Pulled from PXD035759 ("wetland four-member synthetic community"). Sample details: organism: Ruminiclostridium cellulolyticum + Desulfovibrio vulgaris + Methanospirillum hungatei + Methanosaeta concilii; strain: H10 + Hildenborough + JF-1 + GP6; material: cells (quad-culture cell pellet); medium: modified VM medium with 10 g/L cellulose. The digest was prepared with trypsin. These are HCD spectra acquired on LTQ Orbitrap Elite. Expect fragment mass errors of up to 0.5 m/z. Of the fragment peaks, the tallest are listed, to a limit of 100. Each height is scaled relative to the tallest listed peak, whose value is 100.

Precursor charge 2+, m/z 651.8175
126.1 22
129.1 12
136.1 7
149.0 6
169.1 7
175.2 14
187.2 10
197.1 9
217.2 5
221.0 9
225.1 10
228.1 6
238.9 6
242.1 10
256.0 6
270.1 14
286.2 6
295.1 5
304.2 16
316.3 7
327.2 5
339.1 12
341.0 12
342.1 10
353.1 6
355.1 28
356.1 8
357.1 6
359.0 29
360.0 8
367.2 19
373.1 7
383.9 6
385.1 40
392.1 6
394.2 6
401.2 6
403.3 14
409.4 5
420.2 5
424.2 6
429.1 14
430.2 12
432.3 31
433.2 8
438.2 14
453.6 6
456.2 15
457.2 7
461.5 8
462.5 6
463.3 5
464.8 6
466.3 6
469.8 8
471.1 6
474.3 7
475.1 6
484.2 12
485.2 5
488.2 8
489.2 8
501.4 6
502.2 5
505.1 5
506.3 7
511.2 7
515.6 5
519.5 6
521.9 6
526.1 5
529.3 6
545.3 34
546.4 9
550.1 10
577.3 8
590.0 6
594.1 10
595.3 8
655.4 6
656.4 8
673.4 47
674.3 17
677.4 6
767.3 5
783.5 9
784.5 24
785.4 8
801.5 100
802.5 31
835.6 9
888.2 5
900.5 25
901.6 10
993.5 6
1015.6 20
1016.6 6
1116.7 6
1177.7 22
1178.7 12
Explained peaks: 175.2 y1 +R, 304.2 y2 +E, 432.3 y3 +Q, 545.3 y4 +L, 673.4 y5 +Q, 801.5 y6 +Q, 900.5 y7 +V, 1015.6 y8 +D, 1116.7 y9 +T, 187.2 b2 +EG, 403.3 b4 +TD, 286.2 y2-H2O, 655.4 y5-H2O, 656.4 y5-NH3, 783.5 y6-H2O, 784.5 y6-NH3, 169.1 b2-H2O, 270.1 b3-H2O, 385.1 b4-H2O, 484.2 b5-H2O, 474.3 a5, 433.2 y3 isotope, 485.2 b5-H2O isotope, 546.4 y4 isotope, 674.3 y5 isotope, 785.4 y6-NH3 isotope, 802.5 y6 isotope, 901.6 y7 isotope, 1016.6 y8 isotope
Proposed sequence: EGTDVQQLQER (very high, 99%)
Mods: none
Chemical formula: C52H87N17O22
Mass error: -0.5 ppm
Intensity explained: 47%
Bonds covered: 9 of 10
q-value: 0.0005
From protein: Peptidoglycan-binding domain 1 protein (Ccel_2188, B8I4M6)
Position in protein: 184-194
Observed mass: 1301.620 Da
Order not fixed by the main ion series: E1-G2